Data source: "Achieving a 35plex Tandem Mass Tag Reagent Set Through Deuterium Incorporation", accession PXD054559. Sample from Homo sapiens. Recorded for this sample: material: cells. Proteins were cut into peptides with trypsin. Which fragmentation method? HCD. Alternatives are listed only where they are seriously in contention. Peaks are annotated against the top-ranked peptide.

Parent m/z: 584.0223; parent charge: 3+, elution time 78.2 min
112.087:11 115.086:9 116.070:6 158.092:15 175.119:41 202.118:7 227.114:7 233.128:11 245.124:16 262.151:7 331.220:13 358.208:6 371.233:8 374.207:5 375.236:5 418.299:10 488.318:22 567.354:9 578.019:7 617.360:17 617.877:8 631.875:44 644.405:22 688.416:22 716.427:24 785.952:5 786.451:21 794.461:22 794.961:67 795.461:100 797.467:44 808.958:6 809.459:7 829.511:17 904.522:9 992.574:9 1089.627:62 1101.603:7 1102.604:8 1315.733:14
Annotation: 112.087 immonium R-17 | 158.092 y1-17 | 175.119 y1 | 245.124 y2-17 | 262.151 y2 | 331.220 b3^2 | 358.208 y3-17 | 371.233 b4-17^2 | 374.207 internal PYL | 375.236 y3 | 418.299 b1 | 488.318 y4 | 567.354 b7^2 | 578.019 precursor-18^3 | 617.360 y5 | 631.875 b8^2 | 644.405 b3-17 | 688.416 b9^2 | 716.427 y6 | 829.511 y7 | 904.522 b5-17 | 992.574 y8 | 1089.627 y9 | 1315.733 y11-17
Leading candidate: [TMTpro]-LSRPYLVELLSR
Estimated confidence: very high, 99%
PTMs: a TMTpro tag on the N-terminus; Formula: C74[13C]7H137N19[15N]2O21; Precursor mass error: -1.3 ppm; Share of listed intensity explained: 55%; Cleavages seen: 10 of 11; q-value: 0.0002; Source protein: Capping protein-inhibiting regulator of actin dynamics (CRACD, Q6ZU35); Organism: Homo sapiens